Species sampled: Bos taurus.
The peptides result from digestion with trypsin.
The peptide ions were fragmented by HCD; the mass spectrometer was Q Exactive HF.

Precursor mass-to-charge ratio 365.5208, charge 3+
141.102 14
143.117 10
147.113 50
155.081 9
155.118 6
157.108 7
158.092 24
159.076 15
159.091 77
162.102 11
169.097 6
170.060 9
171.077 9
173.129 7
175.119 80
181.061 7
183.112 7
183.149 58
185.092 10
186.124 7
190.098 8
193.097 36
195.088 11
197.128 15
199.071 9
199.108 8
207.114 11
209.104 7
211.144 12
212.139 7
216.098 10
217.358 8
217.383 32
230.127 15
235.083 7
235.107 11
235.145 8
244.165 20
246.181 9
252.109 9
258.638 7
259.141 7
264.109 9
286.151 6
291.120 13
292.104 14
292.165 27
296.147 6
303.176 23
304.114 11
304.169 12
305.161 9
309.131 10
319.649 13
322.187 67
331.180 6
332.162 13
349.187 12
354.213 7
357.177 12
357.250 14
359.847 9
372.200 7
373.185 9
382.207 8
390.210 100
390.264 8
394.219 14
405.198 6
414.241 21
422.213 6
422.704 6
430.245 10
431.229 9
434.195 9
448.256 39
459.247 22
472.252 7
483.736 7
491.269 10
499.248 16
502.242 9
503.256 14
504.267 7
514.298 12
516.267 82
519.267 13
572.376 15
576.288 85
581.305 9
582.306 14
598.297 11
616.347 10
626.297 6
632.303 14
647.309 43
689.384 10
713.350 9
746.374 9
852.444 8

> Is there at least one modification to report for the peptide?
No, nothing to report.

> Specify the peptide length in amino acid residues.
Residue count: 10.

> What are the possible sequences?
* PLGNHWSGAR, 0.99

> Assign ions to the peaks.
390.210 [y(4)+]; 576.288 [y(5)+]; 175.119 [y(1)+]; 159.091 [immonium W]; 183.149 [a(2)+]; 158.092 [y(1)-NH3+]; 303.176 [y(3)+]; 499.248 [y(9)++]; 519.267 [b(5)+]; 357.177 [y(6)++]; 211.144 [b(2)+]; 491.269 [a(5)+]; 216.098 [int. SGA]; 309.131 [int. GNH]; 434.195 [y(8)-NH3++]; 373.185 [y(4)-NH3+]; 713.350 [y(6)+]; 359.847 [parent-NH3+++]; 502.242 [b(5)-NH3+]; 382.207 [b(4)+]; 354.213 [a(4)+]; 372.200 [y(4)-H2O+]; 157.108 [y(1)-H2O+]; 286.151 [y(3)-NH3+]; 422.213 [int. LGNH]